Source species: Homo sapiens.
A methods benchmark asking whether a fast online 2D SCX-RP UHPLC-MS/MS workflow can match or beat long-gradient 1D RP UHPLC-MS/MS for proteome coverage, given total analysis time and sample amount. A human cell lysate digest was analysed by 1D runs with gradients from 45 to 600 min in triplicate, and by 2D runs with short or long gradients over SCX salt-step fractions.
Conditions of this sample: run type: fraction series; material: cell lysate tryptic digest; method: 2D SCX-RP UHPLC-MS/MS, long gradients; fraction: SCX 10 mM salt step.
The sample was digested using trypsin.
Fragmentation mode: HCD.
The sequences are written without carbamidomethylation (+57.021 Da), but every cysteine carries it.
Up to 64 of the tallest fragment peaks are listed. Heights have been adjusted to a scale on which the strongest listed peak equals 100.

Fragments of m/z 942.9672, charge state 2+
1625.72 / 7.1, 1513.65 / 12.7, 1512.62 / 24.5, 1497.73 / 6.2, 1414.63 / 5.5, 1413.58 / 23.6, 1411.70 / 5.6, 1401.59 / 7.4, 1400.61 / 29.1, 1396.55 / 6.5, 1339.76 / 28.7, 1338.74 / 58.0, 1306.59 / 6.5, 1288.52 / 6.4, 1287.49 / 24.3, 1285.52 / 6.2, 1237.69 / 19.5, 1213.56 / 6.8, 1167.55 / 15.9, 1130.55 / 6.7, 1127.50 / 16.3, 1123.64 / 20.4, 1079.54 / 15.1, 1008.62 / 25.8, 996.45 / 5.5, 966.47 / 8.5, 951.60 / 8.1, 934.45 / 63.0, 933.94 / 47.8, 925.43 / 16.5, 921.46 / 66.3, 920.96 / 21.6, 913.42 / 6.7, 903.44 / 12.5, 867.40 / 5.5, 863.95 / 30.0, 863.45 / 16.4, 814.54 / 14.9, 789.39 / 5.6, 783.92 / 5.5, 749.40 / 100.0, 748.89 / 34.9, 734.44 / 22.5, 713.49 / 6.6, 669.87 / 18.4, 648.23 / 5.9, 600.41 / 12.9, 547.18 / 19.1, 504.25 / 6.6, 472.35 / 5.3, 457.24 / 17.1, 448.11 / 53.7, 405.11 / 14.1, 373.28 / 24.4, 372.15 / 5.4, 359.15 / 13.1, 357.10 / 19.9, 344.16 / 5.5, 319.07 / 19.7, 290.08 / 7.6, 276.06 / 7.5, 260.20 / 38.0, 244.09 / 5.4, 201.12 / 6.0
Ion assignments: 201.12 [internal-VT], 260.20 [y2], 290.08 [internal-CE], 319.07 [b2], 373.28 [y3], 448.11 [b3], 472.35 [y4], 547.18 [b4], 600.41 [y5], 648.23 [b5], 669.87 [y12(2+)], 713.49 [y6], 783.92 [y14(2+)], 814.54 [y7], 863.95 [y15(2+)], 933.94 [precursor-H2O(2+)], 934.45 [precursor-NH3(2+)], 951.60 [y8], 1008.62 [y9], 1123.64 [y10], 1237.69 [y11], 1285.52 [b11], 1338.74 [y12], 1396.55 [b12-NH3], 1413.58 [b12], 1512.62 [b13], 1625.72 [b14]
Candidate peptides:
1. (carb)-DCEVTNDGHTIQVILK	99%
Modified residues: carbamylation on the N-terminus; Theoretical neutral mass: 1883.9047 Da; Precursor mass error: +8.0 ppm; Bonds covered: 14 of 15; Protein match: Carbonic anhydrase-related protein (CA8, P35219); Residues: 79-94; Neutral mass: 1883.920 Da